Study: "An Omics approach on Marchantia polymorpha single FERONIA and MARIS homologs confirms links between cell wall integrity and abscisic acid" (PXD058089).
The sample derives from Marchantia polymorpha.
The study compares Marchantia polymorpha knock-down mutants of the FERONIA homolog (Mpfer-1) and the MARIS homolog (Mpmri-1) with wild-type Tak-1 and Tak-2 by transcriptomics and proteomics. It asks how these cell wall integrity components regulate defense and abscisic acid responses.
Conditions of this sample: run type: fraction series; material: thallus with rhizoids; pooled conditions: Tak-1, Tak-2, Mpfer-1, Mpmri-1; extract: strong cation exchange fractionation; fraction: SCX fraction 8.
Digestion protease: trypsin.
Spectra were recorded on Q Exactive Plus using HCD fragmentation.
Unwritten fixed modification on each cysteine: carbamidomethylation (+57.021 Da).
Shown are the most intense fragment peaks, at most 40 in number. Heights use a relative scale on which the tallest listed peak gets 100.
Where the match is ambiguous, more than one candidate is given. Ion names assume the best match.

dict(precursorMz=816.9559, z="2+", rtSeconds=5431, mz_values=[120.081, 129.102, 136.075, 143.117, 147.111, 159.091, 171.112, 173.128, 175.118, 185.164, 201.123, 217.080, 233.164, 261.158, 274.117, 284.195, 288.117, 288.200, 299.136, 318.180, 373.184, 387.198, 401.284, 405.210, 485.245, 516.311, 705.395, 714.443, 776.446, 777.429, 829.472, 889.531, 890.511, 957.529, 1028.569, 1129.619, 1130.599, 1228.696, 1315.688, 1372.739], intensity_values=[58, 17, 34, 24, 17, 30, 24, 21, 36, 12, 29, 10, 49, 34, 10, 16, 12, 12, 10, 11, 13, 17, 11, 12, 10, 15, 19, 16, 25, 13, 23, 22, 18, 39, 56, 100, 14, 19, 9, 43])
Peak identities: 175.118 y1 +R, 288.200 y2 +I, 401.284 y3 +I, 516.311 y4 +D, 714.443 y6 +VV, 829.472 y7 +D, 957.529 y8 +Q, 1028.569 y9 +A, 1129.619 y10 +T, 1228.696 y11 +V, 1372.739 y13 +GS, 261.158 b2 +IF, 318.180 b3 +G, 405.210 b4 +S, 387.198 b4-18, 233.164 a2, 173.128 internal VT-28, 201.123 internal VT, 120.081 imm(F)
Sequences that fit:
* IFGSVTAQDVVDIIR [0.90]
Modifications: none; Elemental formula: C73H121N19O23; Intensity explained: 63%; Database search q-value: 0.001; From protein: Large ribosomal subunit protein bL9c (AXG93_620s1260, A0A176VQT9); Location: 148-162; Termini: one end was not made by the enzyme; Stretches of unproven order: I1-F2